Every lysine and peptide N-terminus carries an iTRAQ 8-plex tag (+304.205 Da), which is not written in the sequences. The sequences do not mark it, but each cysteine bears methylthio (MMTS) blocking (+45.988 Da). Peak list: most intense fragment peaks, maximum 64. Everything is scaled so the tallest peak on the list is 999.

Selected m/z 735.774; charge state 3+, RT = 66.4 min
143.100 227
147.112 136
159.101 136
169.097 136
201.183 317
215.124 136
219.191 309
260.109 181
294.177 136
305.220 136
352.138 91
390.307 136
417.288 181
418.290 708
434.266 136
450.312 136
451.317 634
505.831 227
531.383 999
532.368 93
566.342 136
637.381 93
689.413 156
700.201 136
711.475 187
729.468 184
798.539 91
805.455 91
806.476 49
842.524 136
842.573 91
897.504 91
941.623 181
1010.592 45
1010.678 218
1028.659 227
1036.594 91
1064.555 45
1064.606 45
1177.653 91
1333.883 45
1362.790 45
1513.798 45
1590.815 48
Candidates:
  LIPTLVSIMQAPADK [99%]
PTMs: only the fixed ones
Chemical formula: C86[13C]14H173N23[15N]2O27S
Explained intensity: 50%
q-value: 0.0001
Protein: Importin-9 (IPO9, Q96P70)
Residues: 647-661
Order taken from the database: P3-T4, M9-P12
Ions assigned: internal-AP 169.097; a1 390.307; b1 418.290; y1 451.317; b2 531.383; y2 566.342; y3 637.381; b4-H2O 711.475; b4 729.468; b5 842.573; b6 941.623; b7 1028.659; y7 1064.555; y8 1177.653

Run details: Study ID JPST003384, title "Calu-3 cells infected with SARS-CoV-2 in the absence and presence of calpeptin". organism=Homo sapiens. Sample details: strain: Calu-3; material: cells. Protease for the digest: trypsin. Note that the instrument was TripleTOF 5600.